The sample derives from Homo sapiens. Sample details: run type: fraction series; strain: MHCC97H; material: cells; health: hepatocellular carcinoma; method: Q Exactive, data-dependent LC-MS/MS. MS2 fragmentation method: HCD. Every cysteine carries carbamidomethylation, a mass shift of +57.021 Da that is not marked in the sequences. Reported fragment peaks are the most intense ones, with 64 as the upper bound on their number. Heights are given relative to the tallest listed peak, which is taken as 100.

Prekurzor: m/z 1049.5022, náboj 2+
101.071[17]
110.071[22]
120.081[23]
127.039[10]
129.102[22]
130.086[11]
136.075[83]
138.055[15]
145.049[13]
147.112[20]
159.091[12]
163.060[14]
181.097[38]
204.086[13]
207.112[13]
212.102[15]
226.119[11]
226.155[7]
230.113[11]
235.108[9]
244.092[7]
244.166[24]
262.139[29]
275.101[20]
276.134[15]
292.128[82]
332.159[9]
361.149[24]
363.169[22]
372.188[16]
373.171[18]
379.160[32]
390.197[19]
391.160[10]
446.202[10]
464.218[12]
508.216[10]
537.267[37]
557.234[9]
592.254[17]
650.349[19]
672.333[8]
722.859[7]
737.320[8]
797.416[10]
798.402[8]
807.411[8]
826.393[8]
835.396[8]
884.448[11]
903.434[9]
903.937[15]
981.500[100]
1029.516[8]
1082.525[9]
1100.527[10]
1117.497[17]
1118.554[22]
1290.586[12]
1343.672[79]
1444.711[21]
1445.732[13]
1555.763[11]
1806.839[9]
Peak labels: 101.07 imm. Q, 110.07 imm. H, 120.08 imm. F, 129.10 y(1)-H2O, 130.09 y(1)-NH3, 136.08 imm. Y, 147.11 y(1), 207.11 SF-CO internal, 212.10 QT-H2O internal, 226.12 PQ internal, 230.11 QT internal, 235.11 SF internal, 244.09 QD internal, 262.14 y(2), 275.10 b(2)-NH3, 276.13 FQ internal, 292.13 b(2), 332.16 PSF internal, 361.15 b(3)-H2O, 372.19 y(3)-H2O, 373.17 y(3)-NH3, 379.16 b(3), 390.20 y(3), 391.16 FQD internal, 508.22 b(4)-H2O, 537.27 y(4), 650.35 y(5), 672.33 y(11) 2+, 722.86 y(12) 2+, 737.32 b(6)-H2O, 797.42 y(6), 884.45 y(7), 903.94 y(15) 2+, 981.50 y(8), 1117.50 b(9), 1118.55 y(9), 1343.67 y(11), 1444.71 y(12), 1555.76 y(13)-NH3
Putative peptide: YQSFQTPQHPSFLFQDK - very high, 99%
Molecular formula: C98H136N24O28
Monoisotopic mass: 2096.9956 Da
Backbone bonds with an ion: 13 of 16
Source protein: Galectin-3-binding protein (LGALS3BP, Q08380)
Taxon: Homo sapiens